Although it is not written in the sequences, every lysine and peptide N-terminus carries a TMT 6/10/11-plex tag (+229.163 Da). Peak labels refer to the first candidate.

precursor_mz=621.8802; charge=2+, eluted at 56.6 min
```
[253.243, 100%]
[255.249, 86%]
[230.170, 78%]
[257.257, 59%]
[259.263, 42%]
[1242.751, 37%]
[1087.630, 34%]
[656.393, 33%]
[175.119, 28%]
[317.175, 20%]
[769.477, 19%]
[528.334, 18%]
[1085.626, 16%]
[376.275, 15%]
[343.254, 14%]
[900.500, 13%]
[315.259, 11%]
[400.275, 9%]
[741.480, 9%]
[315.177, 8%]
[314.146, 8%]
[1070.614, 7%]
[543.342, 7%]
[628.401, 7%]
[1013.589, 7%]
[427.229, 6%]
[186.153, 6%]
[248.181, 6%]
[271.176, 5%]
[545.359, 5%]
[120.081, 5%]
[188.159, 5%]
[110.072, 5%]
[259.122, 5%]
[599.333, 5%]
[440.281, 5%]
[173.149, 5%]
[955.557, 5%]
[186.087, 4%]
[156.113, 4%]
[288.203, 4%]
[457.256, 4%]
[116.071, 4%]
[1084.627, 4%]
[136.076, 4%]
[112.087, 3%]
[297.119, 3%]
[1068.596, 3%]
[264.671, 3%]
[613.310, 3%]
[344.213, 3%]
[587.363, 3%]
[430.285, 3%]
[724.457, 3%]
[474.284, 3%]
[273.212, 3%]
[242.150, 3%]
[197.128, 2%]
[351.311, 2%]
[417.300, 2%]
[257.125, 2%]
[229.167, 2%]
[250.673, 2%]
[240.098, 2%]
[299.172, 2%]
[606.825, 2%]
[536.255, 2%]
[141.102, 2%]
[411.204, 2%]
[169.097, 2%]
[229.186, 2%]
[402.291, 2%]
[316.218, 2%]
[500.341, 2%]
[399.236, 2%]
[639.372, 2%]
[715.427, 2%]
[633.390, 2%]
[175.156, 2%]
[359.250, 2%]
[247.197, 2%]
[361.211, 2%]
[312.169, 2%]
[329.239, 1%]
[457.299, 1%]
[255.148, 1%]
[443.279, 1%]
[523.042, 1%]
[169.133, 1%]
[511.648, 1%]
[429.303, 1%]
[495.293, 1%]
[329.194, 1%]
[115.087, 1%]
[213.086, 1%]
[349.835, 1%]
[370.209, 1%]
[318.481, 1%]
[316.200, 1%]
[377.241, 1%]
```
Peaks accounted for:
175.119 y1 +R
288.203 y2 +L
474.284 y3 +W
587.363 y4 +L
715.427 y5 +Q
900.500 y7 +GQ
343.254 b1 +I
400.275 b2 +G
528.334 b3 +Q
656.393 b4 +Q
769.477 b5 +L
955.557 b6 +W
271.176 y2-17
457.256 y3-17
639.372 b4-17
315.259 a1
500.341 a3
628.401 a4
741.480 a5
1242.751 parent
112.087 immonium R-17
230.170 intact tag
Shortlist:
- IGQQLWLR, very high, 99%
Molecular formula: C55[13C]4H96N15[15N]O13 | Calculated monoisotopic mass: 1241.7447 Da | Mass error: +0.9 ppm | Intensity explained: 35% | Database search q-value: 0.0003 | Organism: Pisum sativum

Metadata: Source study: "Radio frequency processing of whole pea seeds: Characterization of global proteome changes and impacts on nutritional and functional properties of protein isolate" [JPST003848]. The sample derives from Lathyrus oleraceus subsp. oleraceus. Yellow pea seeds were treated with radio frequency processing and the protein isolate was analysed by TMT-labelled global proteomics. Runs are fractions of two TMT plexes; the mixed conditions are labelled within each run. Recorded for this sample: material: seed protein isolate. Cleaved with trypsin. Run on Q Exactive.